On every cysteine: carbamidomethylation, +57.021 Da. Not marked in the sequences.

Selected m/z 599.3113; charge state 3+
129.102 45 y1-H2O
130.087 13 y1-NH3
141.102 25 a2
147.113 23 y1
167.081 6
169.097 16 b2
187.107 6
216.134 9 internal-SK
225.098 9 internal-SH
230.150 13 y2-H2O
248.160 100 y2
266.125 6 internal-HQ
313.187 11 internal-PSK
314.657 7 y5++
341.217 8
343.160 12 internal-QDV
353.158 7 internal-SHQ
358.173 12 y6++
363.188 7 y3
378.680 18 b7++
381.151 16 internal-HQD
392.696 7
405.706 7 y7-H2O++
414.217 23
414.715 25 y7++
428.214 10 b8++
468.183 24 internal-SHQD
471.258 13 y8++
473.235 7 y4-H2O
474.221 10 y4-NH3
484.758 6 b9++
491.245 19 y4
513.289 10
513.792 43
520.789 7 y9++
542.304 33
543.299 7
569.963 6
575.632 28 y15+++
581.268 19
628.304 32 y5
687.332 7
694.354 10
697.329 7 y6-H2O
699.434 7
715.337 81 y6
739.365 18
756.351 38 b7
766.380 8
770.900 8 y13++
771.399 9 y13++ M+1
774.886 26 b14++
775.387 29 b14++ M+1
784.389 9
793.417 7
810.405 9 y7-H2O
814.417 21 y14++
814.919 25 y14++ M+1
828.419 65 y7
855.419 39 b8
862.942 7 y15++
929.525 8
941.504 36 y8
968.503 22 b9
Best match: APSKEQDVLLSHQDTK
Confidence in the match: 99%
Modifications: none
Calculated mass: 1794.9112 Da
Precursor mass error: +0.5 ppm
Backbone bonds with an ion: 12 of 15
Protein: Kinectin (Ktn1, Q61595)
Residues: 188-203
Measured neutral mass: 1794.912 Da

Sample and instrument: This one is from Mus musculus. Experimental condition: strain: B16F10; material: cells; genotype: stable expression of TurboID-MFN2; extract: streptavidin pull-down of biotinylated proteins. Proteolysis: trypsin. Fragmentation: HCD; instrument: Q Exactive.